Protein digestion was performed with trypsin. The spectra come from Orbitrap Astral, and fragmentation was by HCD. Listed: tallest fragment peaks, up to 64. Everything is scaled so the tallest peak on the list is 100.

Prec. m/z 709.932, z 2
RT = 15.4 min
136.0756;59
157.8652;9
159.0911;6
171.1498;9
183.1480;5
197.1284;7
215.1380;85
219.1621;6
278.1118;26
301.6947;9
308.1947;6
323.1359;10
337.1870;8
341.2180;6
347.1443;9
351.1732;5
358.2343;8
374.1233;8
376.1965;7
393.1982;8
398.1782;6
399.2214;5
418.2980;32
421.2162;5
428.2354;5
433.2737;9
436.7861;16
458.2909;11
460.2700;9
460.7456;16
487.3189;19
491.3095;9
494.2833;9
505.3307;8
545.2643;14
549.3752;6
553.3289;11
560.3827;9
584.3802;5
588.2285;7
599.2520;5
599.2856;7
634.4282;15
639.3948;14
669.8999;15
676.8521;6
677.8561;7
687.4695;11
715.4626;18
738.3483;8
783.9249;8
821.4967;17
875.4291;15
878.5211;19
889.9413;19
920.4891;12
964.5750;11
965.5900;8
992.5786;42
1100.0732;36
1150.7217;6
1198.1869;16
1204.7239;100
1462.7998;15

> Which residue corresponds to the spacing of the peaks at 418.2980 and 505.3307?
Observed difference: 87.0327. Matching residue: serine (S). Residue mass: 87.0320.

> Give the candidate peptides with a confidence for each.
[+304.2071]-LSPIYNLVPV
Confidence in the match: 99%
Other possibilities: none close

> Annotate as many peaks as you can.
| m/z | ion |
|---|---|
| 136.0756 | imm Y |
| 197.1284 | y2-H2O |
| 215.1380 | y2 |
| 278.1118 | int YN |
| 418.2980 | b1 |
| 487.3189 | b2-H2O |
| 505.3307 | b2 |
| 584.3802 | b3-H2O |
| 687.4695 | a4 |
| 715.4626 | b4 |
| 878.5211 | b5 |
| 964.5750 | a6 |
| 992.5786 | b6 |
| 1204.7239 | b8 |

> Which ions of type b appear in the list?
b1, b2, b4, b5, b6 and b8.

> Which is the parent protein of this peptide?
Complement component C9 (C9, P02748), residues 473 to 482.